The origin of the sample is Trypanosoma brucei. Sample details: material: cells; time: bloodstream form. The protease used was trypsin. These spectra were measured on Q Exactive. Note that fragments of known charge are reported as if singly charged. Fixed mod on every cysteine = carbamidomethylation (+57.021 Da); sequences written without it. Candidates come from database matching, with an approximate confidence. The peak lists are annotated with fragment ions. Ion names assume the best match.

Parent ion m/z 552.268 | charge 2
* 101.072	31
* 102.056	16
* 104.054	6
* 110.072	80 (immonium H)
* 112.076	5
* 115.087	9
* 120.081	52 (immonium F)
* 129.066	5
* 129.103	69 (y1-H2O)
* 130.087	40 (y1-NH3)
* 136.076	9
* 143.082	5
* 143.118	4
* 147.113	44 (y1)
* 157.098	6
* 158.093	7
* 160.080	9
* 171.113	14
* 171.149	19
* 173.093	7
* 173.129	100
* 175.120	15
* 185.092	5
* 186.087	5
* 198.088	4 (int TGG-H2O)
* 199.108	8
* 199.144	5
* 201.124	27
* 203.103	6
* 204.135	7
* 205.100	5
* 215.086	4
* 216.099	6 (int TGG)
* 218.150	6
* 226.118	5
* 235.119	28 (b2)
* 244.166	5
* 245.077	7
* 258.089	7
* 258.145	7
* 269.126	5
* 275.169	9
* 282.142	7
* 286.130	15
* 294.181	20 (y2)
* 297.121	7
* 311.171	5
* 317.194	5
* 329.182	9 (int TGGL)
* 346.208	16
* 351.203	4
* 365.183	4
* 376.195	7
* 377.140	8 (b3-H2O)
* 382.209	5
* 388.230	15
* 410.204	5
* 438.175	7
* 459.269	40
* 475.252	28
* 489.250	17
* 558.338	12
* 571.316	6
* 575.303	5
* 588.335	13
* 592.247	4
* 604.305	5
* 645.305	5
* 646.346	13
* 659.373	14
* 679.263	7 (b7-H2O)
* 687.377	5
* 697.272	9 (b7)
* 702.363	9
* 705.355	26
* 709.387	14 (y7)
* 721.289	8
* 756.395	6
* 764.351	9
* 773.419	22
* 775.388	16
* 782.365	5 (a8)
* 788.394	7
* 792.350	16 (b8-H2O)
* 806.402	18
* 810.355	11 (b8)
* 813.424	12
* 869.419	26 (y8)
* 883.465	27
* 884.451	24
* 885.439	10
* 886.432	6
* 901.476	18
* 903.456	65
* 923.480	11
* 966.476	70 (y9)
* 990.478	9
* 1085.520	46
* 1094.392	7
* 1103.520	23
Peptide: HPCSTGGLFK (99%)
PTMs: only the fixed ones
Intensity explained: 33%
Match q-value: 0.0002
Neutral mass: 1102.521 Da